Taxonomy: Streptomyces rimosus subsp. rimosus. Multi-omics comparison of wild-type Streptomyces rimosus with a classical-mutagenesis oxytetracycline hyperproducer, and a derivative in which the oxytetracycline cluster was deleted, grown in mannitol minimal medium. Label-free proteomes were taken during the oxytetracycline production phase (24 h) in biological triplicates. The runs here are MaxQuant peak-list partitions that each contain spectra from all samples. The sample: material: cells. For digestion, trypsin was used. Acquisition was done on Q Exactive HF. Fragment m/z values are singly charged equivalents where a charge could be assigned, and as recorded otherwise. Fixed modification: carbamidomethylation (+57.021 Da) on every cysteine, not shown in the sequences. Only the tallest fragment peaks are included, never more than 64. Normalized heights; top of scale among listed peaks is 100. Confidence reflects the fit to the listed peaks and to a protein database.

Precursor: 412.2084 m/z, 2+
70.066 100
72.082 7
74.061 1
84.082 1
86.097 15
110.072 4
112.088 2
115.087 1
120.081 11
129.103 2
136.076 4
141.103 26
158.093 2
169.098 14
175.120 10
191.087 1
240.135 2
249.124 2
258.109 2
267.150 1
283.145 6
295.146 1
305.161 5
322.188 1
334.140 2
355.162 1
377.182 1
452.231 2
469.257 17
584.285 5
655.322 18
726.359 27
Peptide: PAADFFR
P(correct): 99%
Alternatives: -
Mods: none | Elemental formula: C39H54N10O10 | Precursor mass error: -0.2 ppm | Matched intensity: 85% | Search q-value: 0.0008 | Protein: Sphingomyelinase C (sph, A0ABY3YVI6) | Location: 74-80 | Precursor neutral mass: 822.402 Da | Peptide ends: one end was not made by the enzyme
Fragment annotation: y(1) 175.120, y(2) 322.188, y(3) 469.257, y(4) 584.285, y(5) 655.322, y(6) 726.359, b(2) 169.098, b(3) 240.135, b(4) 355.162, y(1)-NH3 158.093, y(2)-NH3 305.161, y(3)-NH3 452.231, a(2) 141.103, internal-AAD 258.109, internal-FF-CO 267.150, internal-FF 295.146, internal-ADF 334.140, imm. P 70.066, imm. R-NH3 112.088, imm. F 120.081